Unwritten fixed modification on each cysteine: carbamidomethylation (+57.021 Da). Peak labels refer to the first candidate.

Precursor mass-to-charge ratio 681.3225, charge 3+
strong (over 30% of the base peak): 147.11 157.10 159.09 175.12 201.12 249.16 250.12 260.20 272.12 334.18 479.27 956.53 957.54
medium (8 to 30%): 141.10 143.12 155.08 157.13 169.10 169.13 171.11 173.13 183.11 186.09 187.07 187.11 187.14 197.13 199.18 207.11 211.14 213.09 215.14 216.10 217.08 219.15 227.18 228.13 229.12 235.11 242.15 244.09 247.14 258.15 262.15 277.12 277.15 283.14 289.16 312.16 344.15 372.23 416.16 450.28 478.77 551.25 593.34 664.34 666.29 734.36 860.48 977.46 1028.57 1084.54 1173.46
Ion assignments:
ion	m/z
y1	147.11
imm. W	159.09
a2	249.16
y2	260.20
b2	277.15
y4	593.34
Peptide candidates:
1. YIYDHHLNDYDWFLK	fairly confident
Formula: C99H128N22O26
Theoretical neutral mass: 2040.9370 Da
Error: +4.2 ppm
Matched intensity: 17%
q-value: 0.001
From protein: Glycoprotein-N-acetylgalactosamine 3-beta-galactosyltransferase 1 (C38H2.2, Q18515)
Residues: 170-184
Protein's organism: Caenorhabditis elegans
Precursor neutral mass: 2040.946 Da
Residues whose order the peaks leave open: Y1-I2, Y3-D11, W12-F13

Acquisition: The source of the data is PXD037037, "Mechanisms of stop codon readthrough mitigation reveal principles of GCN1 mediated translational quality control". The study covers Caenorhabditis elegans and Homo sapiens. Protease: trypsin. Fragmentation by HCD; spectra measured on Q Exactive HF.